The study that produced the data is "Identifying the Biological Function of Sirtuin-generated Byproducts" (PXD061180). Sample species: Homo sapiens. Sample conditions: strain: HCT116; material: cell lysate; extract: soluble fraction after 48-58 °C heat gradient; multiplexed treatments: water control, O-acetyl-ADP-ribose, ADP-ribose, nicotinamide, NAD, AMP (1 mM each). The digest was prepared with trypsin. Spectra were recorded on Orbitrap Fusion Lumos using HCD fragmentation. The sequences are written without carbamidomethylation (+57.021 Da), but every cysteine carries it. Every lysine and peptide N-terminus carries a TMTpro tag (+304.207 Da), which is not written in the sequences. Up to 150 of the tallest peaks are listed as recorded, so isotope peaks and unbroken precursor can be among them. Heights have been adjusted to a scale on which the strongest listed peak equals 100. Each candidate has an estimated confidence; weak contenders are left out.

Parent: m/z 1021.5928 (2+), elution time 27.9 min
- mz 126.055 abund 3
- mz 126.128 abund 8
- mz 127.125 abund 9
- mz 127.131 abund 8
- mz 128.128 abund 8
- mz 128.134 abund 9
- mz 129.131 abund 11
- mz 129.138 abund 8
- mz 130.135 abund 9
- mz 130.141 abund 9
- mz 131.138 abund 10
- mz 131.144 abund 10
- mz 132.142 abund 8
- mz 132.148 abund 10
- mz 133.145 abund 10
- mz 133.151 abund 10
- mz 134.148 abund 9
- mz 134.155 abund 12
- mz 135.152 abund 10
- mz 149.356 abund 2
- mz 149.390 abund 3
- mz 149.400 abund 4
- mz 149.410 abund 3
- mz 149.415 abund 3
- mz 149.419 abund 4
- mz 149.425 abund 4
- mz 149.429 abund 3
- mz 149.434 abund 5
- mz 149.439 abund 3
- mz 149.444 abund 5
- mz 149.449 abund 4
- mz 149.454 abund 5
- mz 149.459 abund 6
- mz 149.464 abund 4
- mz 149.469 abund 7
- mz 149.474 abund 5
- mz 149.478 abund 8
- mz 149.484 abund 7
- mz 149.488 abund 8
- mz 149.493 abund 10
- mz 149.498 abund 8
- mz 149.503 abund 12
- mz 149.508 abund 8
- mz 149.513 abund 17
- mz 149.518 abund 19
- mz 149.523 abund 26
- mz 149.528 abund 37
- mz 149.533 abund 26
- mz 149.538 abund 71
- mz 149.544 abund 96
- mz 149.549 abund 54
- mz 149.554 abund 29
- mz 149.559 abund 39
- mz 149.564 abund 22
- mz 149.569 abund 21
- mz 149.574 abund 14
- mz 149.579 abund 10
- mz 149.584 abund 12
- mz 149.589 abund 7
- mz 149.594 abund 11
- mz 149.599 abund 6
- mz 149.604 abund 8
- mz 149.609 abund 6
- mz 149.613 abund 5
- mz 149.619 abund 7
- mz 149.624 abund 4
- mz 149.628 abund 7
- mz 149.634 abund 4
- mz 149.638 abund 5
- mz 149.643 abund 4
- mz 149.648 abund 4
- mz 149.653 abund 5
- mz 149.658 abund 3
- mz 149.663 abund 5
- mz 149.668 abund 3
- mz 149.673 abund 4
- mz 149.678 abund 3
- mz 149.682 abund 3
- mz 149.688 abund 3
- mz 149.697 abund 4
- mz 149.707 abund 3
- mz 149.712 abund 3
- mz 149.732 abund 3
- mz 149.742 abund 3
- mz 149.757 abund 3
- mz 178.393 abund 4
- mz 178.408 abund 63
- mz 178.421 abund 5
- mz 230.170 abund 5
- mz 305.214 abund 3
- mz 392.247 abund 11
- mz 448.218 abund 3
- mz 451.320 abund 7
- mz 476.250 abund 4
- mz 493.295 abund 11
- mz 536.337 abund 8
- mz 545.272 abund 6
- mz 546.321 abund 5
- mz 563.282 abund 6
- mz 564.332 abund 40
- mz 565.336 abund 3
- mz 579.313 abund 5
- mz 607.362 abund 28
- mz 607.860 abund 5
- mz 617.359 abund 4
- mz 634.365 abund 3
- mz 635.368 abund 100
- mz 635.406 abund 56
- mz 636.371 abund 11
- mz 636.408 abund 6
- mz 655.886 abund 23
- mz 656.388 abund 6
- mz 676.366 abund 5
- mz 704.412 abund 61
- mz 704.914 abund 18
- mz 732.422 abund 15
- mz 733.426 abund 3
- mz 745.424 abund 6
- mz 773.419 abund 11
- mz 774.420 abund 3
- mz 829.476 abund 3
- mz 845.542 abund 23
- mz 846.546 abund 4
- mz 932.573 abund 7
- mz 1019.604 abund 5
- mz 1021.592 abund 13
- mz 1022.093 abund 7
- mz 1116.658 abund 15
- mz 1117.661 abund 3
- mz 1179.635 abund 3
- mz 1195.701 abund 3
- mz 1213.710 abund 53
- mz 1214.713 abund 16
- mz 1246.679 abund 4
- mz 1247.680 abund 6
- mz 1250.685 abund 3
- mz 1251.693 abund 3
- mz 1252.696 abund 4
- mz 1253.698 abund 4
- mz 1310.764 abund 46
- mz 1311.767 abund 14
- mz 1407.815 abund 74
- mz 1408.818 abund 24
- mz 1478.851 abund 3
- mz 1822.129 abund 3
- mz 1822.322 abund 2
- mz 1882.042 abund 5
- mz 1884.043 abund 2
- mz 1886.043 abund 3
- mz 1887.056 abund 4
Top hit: STAAPPPPSSPLPSK
P(correct): 0.99
PTMs: only the fixed ones
Chemical formula: C80[13C]14H154N18[15N]4O27
Theoretical neutral mass: 2041.1705 Da
Matched intensity: 50%
Cleavages seen: 12 of 14
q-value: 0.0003
Protein match: Ubiquitin-associated protein 2-like (UBAP2L, Q14157)
Position in protein: 445-459
Organism: Homo sapiens
Order taken from the database: P11-L12, P13-S14
Annotated peaks: 451.320 is y1 | 635.406 is y3 | 845.542 is y5 | 932.573 is y6 | 1019.604 is y7 | 1116.658 is y8 | 1213.710 is y9 | 607.362 is y9^2 | 1310.764 is y10 | 655.886 is y10^2 | 1407.815 is y11 | 704.412 is y11^2 | 1478.851 is y12 | 392.247 is b1 | 493.295 is b2 | 564.332 is b3 | 635.368 is b4 | 732.422 is b5 | 829.476 is b6 | 1195.701 is y9-18 | 546.321 is b3-18 | 617.359 is b4-18 | 1179.635 is b10-18 | 536.337 is a3 | 1021.592 is prec^2 | 476.250 is internal PPPPS | 563.282 is internal PPPPSS | 579.313 is internal PPSSPL | 305.214 is cleaved tag | 126.128 is reporter ion | 127.125 is reporter ion | 127.131 is reporter ion | 128.128 is reporter ion | 128.134 is reporter ion | 129.131 is reporter ion | 129.138 is reporter ion | 130.135 is reporter ion | 130.141 is reporter ion | 131.138 is reporter ion | 131.144 is reporter ion | 132.142 is reporter ion | 132.148 is reporter ion | 133.145 is reporter ion | 133.151 is reporter ion | 134.148 is reporter ion | 134.155 is reporter ion | 135.152 is reporter ion | 565.336 is b3 isotope | 607.860 is y9^2 isotope | 636.371 is b4 isotope | 636.408 is y3 isotope | 656.388 is y10^2 isotope | 704.914 is y11^2 isotope | 733.426 is b5 isotope | 846.546 is y5 isotope | 1022.093 is prec^2 isotope | 1117.661 is y8 isotope | 1214.713 is y9 isotope | 1311.767 is y10 isotope | 1408.818 is y11 isotope